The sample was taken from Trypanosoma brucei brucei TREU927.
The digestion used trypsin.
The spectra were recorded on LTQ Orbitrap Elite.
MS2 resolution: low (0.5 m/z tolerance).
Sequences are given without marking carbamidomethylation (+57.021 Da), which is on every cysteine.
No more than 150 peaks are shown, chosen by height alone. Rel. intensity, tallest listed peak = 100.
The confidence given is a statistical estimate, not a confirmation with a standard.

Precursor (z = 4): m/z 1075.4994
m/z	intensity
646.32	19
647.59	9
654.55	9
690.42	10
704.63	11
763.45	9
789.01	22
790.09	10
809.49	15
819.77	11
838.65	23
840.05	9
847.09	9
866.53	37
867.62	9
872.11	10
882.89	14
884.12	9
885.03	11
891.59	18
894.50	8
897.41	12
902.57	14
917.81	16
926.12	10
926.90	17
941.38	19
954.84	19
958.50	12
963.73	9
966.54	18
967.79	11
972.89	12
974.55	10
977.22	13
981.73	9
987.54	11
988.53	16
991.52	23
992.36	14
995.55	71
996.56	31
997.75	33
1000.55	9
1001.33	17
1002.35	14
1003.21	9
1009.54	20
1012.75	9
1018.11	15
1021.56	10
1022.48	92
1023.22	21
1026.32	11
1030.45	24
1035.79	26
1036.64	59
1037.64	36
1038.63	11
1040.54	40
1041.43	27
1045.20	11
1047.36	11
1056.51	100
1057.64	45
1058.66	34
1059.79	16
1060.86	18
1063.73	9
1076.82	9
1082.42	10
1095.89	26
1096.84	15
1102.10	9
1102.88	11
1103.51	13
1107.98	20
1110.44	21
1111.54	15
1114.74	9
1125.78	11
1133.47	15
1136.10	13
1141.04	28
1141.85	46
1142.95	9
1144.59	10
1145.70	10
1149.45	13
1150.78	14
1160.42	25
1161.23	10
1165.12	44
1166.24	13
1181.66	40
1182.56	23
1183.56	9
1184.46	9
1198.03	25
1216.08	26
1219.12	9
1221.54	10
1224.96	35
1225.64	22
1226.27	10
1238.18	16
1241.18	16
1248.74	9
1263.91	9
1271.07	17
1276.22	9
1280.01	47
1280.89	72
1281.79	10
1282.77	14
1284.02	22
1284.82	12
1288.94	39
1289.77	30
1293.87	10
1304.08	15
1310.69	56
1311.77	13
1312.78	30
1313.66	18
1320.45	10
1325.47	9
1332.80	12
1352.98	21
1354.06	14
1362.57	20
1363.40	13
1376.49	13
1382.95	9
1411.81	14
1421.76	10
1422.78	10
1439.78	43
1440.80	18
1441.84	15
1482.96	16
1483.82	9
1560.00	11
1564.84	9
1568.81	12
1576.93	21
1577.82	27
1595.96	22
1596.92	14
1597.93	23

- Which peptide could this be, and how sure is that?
  VDLFFYRDPEEALKQEEATAAAEVHEEADEGYGWVER (0.99)

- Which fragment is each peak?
  809.49 = y6, 866.53 = y7, 995.55 = y8, 1181.66 = y10, 1310.69 = y11, 1439.78 = y12, 1009.54 = y18(2+), 1224.96 = y22(2+), 1288.94 = y23(2+), 1056.51 = b8, 1282.77 = b10, 1411.81 = b11, 1141.85 = b19(2+), 1312.78 = b23(2+), 1560.00 = b27(2+), 1040.54 = b27(3+), 1577.82 = b13-18, 867.62 = y7 iso1, 996.56 = y8 iso1, 1057.64 = b8 iso1, 1182.56 = y10 iso1, 1311.77 = y11 iso1, 1440.80 = y12 iso1